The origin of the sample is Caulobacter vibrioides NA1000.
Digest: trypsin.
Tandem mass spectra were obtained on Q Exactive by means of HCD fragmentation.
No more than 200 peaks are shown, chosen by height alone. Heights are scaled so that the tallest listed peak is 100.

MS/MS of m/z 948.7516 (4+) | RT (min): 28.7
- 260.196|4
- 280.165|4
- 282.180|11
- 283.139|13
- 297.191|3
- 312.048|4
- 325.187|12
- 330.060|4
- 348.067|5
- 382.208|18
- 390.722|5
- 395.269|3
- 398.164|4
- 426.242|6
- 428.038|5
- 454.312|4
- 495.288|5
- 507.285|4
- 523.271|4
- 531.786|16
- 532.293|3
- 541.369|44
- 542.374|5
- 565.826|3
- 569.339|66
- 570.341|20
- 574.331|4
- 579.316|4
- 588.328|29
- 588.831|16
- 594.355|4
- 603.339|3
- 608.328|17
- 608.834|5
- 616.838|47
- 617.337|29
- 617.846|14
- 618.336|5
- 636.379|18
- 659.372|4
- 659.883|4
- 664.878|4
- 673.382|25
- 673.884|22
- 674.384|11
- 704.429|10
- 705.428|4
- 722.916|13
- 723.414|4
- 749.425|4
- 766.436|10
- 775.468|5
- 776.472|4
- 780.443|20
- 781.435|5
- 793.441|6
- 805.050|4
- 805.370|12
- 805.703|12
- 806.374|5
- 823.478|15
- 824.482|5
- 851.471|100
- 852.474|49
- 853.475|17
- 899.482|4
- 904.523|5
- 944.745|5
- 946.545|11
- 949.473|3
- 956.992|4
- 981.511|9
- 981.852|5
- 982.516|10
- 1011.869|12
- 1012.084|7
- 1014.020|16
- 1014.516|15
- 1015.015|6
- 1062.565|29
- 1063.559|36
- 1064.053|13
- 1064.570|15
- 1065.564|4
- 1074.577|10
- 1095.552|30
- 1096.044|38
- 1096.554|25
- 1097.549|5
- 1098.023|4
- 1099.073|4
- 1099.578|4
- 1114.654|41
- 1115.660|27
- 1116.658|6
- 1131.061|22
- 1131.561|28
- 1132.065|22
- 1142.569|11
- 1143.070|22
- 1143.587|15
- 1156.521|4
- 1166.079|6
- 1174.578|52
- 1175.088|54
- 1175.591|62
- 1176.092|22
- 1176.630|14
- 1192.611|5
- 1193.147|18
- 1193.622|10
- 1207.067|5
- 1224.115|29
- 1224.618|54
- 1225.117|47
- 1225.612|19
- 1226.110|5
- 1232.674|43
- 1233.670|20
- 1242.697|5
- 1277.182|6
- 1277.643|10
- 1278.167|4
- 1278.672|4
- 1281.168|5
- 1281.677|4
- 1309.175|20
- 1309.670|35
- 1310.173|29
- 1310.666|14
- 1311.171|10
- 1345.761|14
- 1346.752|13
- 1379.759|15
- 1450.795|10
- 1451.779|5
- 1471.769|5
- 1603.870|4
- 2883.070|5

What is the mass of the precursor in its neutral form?
3790.977 Da; that is (m/z − 1.00728) times 4.

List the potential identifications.
LRALDPNAPNIGIVSAYNDM[Oxidation]LSAHQPLEAYPALIK - secure

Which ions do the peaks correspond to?
260.20 y(2) | 282.18 PAL internal | 283.14 PNA internal | 325.19 b(6)-NH3++ | 382.21 b(7)-NH3++ | 390.72 b(7)++ | 398.16 DPNA internal | 426.24 b(8)++ | 454.31 b(4) | 495.29 PNIGI internal | 523.27 b(10)-NH3++ | 531.79 b(10)++ | 541.37 y(5) | 542.37 y(5) 13C | 569.34 b(5) | 570.34 b(5) 13C | 579.32 b(11)-H2O++ | 588.33 b(11)++ | 588.83 b(11)++ 13C | 608.33 b(12)-NH3++ | 608.83 b(12)-NH3++ 13C | 616.84 b(12)++ | 617.34 b(12)++ 13C | 664.88 b(13)-NH3++ | 673.38 b(13)++ | 673.88 b(13)++ 13C | 674.38 b(13)++ 13C2 | 704.43 y(6) | 705.43 y(6) 13C | 722.92 b(14)++ | 723.41 b(14)++ 13C | 766.44 b(15)++ | 775.47 y(7) | 776.47 y(7) 13C | 780.44 b(7) | 793.44 b(16)-NH3++ | 823.48 a(8) | 824.48 a(8) 13C | 851.47 b(8) | 852.47 b(8) 13C | 853.48 b(8) 13C2 | 899.48 y(16)++ | 904.52 y(8) | 956.99 y(17)++ | 1014.02 y(18)++ | 1014.52 y(18)++ 13C | 1015.02 y(18)++ 13C2 | 1062.57 b(10) | 1063.56 b(10) 13C | 1064.57 b(10) 13C2 | 1065.56 b(10) 13C3 | 1095.55 y(19)++ | 1099.07 y(20)-CH4SO++ | 1099.58 y(20)-CH4SO++ 13C | 1114.65 y(10) | 1115.66 y(10) 13C | 1116.66 y(10) 13C2 | 1131.06 y(20)++ | 1131.56 y(20)++ 13C | 1132.07 y(20)++ 13C2 | 1166.08 y(21)-NH3++ | 1174.58 y(21)++ | 1175.09 y(21)++ 13C | 1175.59 y(21)++ 13C2 | 1176.09 y(21)++ 13C3 | 1224.12 y(22)++ | 1224.62 y(22)++ 13C | 1225.12 y(22)++ 13C2 | 1225.61 y(22)++ 13C3 | 1232.67 b(12) | 1233.67 b(12) 13C | 1242.70 y(11) | 1309.18 y(24)++ | 1309.67 y(24)++ 13C | 1310.17 y(24)++ 13C2 | 1310.67 y(24)++ 13C3 | 1345.76 b(13) | 1379.76 y(12) | 1450.80 y(13)

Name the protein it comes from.
Phosphogluconate dehydratase (edd, A0A0H3CB86), residues 60 to 94.

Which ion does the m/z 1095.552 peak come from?
You are looking at y(19)++ at m/z 1095.552, which corresponds to the last 19 residues (YNDMLSAHQPLEAYPALIK), charge 2+.

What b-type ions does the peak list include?
b4, b5, b7, b8, b10, b11, b12, b13, b14 and b15.

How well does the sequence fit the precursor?
The deviation from the calculated m/z of 948.7502 is +1.5 ppm.